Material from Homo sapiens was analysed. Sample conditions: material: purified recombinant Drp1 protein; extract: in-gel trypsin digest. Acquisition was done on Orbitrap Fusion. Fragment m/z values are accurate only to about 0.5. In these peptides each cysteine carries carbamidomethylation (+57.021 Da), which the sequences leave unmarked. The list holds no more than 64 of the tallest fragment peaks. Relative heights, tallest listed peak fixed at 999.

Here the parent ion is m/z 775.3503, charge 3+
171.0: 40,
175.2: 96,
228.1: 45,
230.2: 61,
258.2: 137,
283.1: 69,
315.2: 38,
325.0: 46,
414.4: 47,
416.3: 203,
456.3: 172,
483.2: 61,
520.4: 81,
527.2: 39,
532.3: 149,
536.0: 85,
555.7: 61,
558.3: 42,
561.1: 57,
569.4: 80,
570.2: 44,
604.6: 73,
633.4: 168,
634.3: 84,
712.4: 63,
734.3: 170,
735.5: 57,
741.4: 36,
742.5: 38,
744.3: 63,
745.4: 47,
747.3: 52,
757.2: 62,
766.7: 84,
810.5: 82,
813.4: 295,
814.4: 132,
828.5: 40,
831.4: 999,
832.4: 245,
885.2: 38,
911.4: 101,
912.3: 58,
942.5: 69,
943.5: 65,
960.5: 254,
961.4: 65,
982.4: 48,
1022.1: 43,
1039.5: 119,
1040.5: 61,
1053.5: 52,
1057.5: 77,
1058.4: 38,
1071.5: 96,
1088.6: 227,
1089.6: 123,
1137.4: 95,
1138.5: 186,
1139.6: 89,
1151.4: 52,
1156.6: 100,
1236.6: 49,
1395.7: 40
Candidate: DKVAS(ph)GGGGVGDGVQEPTTGNWR
Confidence in the match: 98%
PTMs: phosphorylation on S5 | Formula: C93H147N30O38P | Error: +2.6 ppm | Explained intensity: 64% | Bond coverage: 9 of 22 | Neutral mass: 2323.029 Da | Residues whose order the peaks leave open: D1-A4, S5-G13, G20-W22
Interpreted peaks:
175.2	y1
532.3	y4
633.4	y5
734.3	y6
831.4	y7
416.3	y7^2
960.5	y8
1088.6	y9
414.4	b4
1137.4	b13
569.4	b13^2
1236.6	b14
813.4	y7-H2O
1071.5	y9-NH3
810.5	b10-H3PO4
1039.5	b13-H3PO4
520.4	b13-H3PO4^2
1138.5	b14-H3PO4
1395.7	b16-H3PO4
315.2	a3
634.3	y5+i
735.5	y6+i
832.4	y7+i
961.4	y8+i
1040.5	b13-H3PO4+i
1089.6	y9+i
1139.6	b14-H3PO4+i